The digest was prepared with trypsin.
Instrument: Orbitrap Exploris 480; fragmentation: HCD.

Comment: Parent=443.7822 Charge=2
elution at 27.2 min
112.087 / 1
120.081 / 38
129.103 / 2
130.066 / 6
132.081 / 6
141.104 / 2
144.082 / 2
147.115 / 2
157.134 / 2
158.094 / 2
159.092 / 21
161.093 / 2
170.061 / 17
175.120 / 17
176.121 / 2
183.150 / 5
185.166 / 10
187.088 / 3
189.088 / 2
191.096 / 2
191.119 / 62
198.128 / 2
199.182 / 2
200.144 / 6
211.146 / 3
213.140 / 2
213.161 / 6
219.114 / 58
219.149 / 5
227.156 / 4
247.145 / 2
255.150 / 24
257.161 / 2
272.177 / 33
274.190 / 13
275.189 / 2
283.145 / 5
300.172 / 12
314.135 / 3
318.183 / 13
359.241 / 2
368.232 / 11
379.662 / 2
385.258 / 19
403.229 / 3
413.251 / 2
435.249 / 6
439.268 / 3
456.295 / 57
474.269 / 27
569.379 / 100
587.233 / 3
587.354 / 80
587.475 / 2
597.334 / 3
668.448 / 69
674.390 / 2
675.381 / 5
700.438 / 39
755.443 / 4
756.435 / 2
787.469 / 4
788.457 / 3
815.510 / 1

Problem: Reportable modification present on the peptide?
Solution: Negative.

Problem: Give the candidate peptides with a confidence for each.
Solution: AFVLAPLR
Confidence: 98%

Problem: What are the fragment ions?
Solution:
m/z 112.087: imm(R-NH3)
m/z 120.081: imm(F)
m/z 158.094: y1-NH3
m/z 175.120: y1
m/z 176.121: y1 iso1
m/z 183.150: int(PL-CO)
m/z 185.166: int(VL-CO)
m/z 191.119: a2
m/z 211.146: int(PL)
m/z 213.161: int(VL)
m/z 219.114: b2
m/z 219.149: int(FV-CO)
m/z 247.145: int(FV)
m/z 300.172: b3-H2O
m/z 318.183: b3
m/z 368.232: y3-NH3
m/z 385.258: y3
m/z 439.268: y4-NH3
m/z 456.295: y4
m/z 569.379: y5
m/z 668.448: y6
m/z 815.510: y7
Apparently also in the isolation window: TSLLDAIR, charge 2, m/z 444.76; its peaks: b2 189.088, y3 359.241, y4 474.269, y5 587.354, y6 700.438, y7 787.469